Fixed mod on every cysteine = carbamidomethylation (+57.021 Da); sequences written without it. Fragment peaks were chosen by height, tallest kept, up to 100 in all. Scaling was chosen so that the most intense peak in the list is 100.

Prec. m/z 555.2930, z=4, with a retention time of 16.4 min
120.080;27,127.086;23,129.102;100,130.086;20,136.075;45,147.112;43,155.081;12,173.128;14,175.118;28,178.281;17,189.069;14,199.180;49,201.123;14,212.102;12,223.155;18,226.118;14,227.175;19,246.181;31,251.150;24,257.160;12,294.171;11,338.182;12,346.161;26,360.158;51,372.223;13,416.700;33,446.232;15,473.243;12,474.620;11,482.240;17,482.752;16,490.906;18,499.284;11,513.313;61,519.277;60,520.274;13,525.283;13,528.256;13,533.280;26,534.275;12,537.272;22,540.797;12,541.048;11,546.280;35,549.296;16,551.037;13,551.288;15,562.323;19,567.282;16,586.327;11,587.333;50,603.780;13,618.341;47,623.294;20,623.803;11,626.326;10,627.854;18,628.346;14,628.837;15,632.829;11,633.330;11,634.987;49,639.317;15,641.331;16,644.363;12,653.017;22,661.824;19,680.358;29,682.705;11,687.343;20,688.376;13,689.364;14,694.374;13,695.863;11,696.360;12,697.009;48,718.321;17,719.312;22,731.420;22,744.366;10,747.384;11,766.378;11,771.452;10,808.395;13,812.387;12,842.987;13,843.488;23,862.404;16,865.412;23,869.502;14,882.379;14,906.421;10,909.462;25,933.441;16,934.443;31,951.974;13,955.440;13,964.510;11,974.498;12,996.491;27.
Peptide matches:
  HLDESHLLQGDKNLVGSEVK: 0.99
Modified residues: none
Molecular formula: C95H156N28O33
Bond coverage: 13 of 19
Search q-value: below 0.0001
Protein: Lysine-specific demethylase 3A (Kdm3a, Q6PCM1)
Position in protein: 177-196
Organism: Mus musculus
Precursor neutral mass: 2217.143 Da
Residues the ladder does not order: D3-H6, G10-D11, G16-E18
Fragment matches:
y1-H2O: 129.102
y1-NH3: 130.086
y1: 147.112
a2: 223.155
y2: 246.181
b2: 251.150
a3: 338.182
b6 2+: 360.158
b7 2+: 416.700
b8 2+: 473.243
y5: 519.277
b14 3+: 534.275
b9 2+: 537.272
precursor-NH3 4+: 551.037
precursor-NH3 4+ M+1: 551.288
y6: 618.341
b11 2+: 623.294
b12 2+: 687.343
y19 3+: 694.374
b6: 719.312
y7: 731.420
b13 2+: 744.366

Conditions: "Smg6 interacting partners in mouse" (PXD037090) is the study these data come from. Organism(s): Mus musculus. Experimental condition: material: chromatoid body from testis; genotype: Smg6 germ-cell conditional knockout (Ngn3-Cre); extract: DDX4 immunoprecipitation (chromatoid body isolation). Proteins were cut into peptides with trypsin. The peptide ions were fragmented by HCD; the mass spectrometer was LTQ Orbitrap Elite.